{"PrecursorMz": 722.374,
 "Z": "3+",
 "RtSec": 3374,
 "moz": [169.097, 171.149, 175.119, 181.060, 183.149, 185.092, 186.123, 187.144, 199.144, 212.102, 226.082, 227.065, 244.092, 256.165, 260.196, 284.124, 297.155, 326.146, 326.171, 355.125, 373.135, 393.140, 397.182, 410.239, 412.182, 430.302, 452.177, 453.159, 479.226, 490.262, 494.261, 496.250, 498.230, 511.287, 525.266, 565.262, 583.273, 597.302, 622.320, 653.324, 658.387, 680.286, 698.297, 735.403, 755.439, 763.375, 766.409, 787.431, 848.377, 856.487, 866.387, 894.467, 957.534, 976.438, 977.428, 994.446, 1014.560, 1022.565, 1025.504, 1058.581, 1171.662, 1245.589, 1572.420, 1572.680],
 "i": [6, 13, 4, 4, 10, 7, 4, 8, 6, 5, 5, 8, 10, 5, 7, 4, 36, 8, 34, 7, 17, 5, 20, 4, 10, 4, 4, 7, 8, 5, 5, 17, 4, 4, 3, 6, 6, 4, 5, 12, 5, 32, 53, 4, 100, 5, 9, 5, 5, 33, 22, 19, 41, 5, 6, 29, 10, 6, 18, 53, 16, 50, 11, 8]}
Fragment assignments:
y2 +LK 260.196
y4 +AV 430.302
y6 +NN 658.387
y7 +P 755.439
y8 +T 856.487
y9 +T 957.534
y10 +T 1058.581
y11 +I 1171.662
b2 +QD 244.092
b3 +E 373.135
b5 +PI 583.273
b6 +D 698.297
b8 +PA 866.387
b9 +Q 994.446
b2-H2O 226.082
b2-NH3 227.065
b3-H2O 355.125
b4-H2O 452.177
b4-NH3 453.159
b5-H2O 565.262
b6-H2O 680.286
b8-H2O 848.377
b9-H2O 976.438
b9-NH3 977.428
internal PA 169.097
internal PN 212.102
internal DPA 284.124
internal PAQ 297.155
internal PNN 326.146
internal PID 326.171
internal PNNA 397.182
internal PAQI 410.239
internal DPAQ 412.182
internal PIDPA 494.261
internal PNNAV 496.250
internal PAQIT 511.287
internal PIDPAQ 622.320
Plausible peptides:
  QDEPIDPAQITTTPNNAVLK, confident
PTMs: none; Calculated mass: 2164.1012 Da; Intensity explained: 72%; Order not fixed by the main ion series: Q1-D2, P4-I5, P7-A8, A17-V18, L19-K20

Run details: The biological source of the sample is Schistosoma mansoni. The sample: material: esophageal fragment of adult worm; time: adult, 45 days after mouse infection. The protein sample was treated with trypsin for digestion. Mass spectrometer used: Q Exactive HF.